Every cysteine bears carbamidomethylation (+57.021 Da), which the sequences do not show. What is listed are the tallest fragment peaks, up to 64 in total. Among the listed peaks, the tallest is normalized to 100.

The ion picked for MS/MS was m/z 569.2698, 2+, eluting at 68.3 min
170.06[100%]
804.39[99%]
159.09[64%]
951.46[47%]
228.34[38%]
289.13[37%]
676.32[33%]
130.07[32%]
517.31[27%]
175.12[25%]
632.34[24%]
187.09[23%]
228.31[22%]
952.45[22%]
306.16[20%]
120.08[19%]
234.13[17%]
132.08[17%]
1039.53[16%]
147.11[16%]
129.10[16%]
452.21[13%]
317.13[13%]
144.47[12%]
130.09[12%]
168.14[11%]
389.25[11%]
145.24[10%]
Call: WFGDDQTLR (0.99)
Mods: none
Elemental formula: C51H72N14O16
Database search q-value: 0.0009
Protein match: Probable amino-acid ABC transporter-binding protein HI_1080 (NCTC10529_01870, A0AAX2J5T9)
Position in protein: 273-281
Taxon: Kingella kingae
Measured neutral mass: 1136.525 Da
Residues whose order the peaks leave open: G3-D4, T7-L8
Fragment matches:
120.08  imm F
159.09  imm W
175.12  y1
306.16  a2
389.25  y3
517.31  y4
632.34  y5
804.39  y7
951.46  y8

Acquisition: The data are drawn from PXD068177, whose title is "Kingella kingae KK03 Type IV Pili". The sample under study is from Kingella kingae PYKK081. The sample: strain: KK03; genotype: wild type; material: purified type IV pili; medium: chocolate agar. Protein cleavage by trypsin. The peptides were measured on Orbitrap Exploris 480.